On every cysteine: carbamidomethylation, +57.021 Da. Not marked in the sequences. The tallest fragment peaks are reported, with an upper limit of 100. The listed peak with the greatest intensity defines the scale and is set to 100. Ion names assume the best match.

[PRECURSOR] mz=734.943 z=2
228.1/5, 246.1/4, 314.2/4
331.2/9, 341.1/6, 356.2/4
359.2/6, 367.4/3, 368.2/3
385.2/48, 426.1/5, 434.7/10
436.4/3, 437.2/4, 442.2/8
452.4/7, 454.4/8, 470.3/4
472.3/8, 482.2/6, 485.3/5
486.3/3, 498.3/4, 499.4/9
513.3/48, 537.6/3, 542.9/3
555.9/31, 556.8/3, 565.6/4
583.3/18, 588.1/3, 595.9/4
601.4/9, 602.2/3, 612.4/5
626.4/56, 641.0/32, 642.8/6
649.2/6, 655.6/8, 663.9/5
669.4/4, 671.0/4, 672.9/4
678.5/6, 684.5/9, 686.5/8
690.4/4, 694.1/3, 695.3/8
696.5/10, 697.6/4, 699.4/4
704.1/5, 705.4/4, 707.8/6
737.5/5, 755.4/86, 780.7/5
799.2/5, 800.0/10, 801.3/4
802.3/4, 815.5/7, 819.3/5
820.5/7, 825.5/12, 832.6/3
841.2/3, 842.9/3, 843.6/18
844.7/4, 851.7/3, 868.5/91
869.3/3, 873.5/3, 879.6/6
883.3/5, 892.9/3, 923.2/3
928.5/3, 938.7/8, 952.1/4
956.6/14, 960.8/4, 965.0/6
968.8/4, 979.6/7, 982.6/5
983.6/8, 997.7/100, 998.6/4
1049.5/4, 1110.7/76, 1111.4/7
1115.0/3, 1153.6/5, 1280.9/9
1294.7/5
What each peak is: 228.1: b3-H2O | 246.1: b3 | 331.2: a4 | 359.2: b4 | 367.4: y3-H2O | 385.2: y3 | 434.7: y7²⁺ | 454.4: b5-H2O | 472.3: b5 | 499.4: y8²⁺ | 513.3: y4 | 555.9: y9²⁺ | 583.3: b6-H2O | 601.4: b6 | 626.4: y5 | 641.0: y11²⁺ | 684.5: y12²⁺ | 686.5: a7 | 696.5: b7-H2O | 697.6: b7-H2O M+1 | 737.5: y6-H2O | 755.4: y6 | 825.5: b8-H2O | 843.6: b8 | 844.7: b8 M+1 | 868.5: y7 | 956.6: b9 | 979.6: y8-H2O | 997.7: y8 | 998.6: y8 M+1 | 1110.7: y9 | 1280.9: y11 | 1294.7: b12
Leading candidate: TSGIIEIEIKPLR
Chance of being right: 99%
Modifications: none
Matched intensity: 71%
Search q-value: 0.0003
Neutral mass: 1467.871 Da
Stretches of unproven order: P11-L12

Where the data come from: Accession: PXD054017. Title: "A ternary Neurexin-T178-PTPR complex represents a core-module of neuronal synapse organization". Species listed for the study: Mus musculus and Rattus norvegicus. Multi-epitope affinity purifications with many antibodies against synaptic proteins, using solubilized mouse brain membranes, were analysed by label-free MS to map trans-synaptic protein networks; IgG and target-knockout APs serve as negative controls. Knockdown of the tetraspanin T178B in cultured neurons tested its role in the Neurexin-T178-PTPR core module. Conditions of this sample: material: brain membrane fraction; treatment: affinity purification with anti-NRX1-3; method: Orbitrap Elite, CID top10. Proteolytic enzyme: trypsin. MS/MS fragmentation: CID. The fragment scans are low resolution (about ±0.5 m/z).